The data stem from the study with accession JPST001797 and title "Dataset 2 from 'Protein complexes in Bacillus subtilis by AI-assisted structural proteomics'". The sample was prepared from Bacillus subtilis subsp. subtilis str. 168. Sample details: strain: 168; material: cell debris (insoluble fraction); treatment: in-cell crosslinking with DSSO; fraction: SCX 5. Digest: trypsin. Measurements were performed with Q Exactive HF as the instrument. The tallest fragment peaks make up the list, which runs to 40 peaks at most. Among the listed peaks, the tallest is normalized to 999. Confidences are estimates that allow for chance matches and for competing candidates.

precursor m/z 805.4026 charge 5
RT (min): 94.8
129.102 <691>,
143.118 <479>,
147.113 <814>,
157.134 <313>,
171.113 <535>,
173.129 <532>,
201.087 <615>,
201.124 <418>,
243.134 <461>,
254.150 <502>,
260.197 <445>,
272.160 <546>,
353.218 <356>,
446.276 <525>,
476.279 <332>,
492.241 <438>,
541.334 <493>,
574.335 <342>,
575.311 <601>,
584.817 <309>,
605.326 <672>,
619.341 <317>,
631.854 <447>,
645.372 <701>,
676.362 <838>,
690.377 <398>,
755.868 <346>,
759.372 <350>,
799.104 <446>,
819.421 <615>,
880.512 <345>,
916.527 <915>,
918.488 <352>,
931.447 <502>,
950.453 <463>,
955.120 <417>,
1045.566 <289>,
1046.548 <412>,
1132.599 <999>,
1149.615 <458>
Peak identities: 147.113 -> y1+ +K, 492.241 -> y5+, 605.326 -> y6+ +I, 676.362 -> y7+ +A, 918.488 -> y9+ +LE, 1046.548 -> y11+ +GA, 171.113 -> b2+ +GL, 272.160 -> b3+ +T, 129.102 -> y1-H2O+, 254.150 -> b3-H2O+, 353.218 -> b4-H2O+, 143.118 -> a2+
Suggested sequence: GLTVM[Oxidation]ENLLQGHPDIQAVFAHNDEM[Oxidation]ALGALEAINSSGK (possible, 55%)
Measured neutral mass: 4021.977 Da